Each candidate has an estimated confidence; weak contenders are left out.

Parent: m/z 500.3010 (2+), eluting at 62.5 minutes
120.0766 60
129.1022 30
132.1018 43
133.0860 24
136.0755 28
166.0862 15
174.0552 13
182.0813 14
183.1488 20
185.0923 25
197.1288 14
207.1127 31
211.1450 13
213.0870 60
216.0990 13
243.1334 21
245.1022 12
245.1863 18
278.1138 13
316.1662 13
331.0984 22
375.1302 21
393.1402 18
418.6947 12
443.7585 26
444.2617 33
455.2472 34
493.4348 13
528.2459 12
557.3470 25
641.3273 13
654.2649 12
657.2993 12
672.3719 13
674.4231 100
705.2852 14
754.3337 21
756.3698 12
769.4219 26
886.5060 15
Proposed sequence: LPDPFAKIV (prob. 90%); or IPFPEGKVL (prob. 5%)
The evidence is split between these peptides.
Elemental formula: C49H78N10O12; Calculated mass: 998.5801 Da; Precursor error: +7.4 ppm; Explained intensity: 32%; Cleavages seen: 5 of 8; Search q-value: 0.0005; Protein match: E3 ubiquitin-protein ligase SMURF1 (SMURF1, Q9HCE7); Location: 33-41; Organism: Homo sapiens; Stretches of unproven order: P4-A6, I8-V9
Peak annotations for the first candidate: a2 = 183.1488; b2 = 211.1450; int PFA = 316.1662; y8^2+ = 443.7585; int PFAK = 444.2617; int PDPFA = 528.2459; int PFAKI = 557.3470; b6 = 641.3273; y6 = 674.4231; b7 = 769.4219; y8 = 886.5060

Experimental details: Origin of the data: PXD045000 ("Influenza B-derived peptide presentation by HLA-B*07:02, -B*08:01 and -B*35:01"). Organism: Homo sapiens. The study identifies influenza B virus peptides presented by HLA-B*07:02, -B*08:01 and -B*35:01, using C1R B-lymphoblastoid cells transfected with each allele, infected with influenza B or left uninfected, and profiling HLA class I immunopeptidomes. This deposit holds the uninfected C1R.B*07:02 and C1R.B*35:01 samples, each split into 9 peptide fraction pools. Sample conditions: strain: C1R.B*35:01; material: B-lymphoblastoid cells; genotype: transfected with HLA-B*35:01; treatment: uninfected; extract: HLA class I peptides immunopurified with W6/32 antibody; fraction: pool 4. The peptides under study were measured in the absence of a protease digestion step. Spectra from Q Exactive.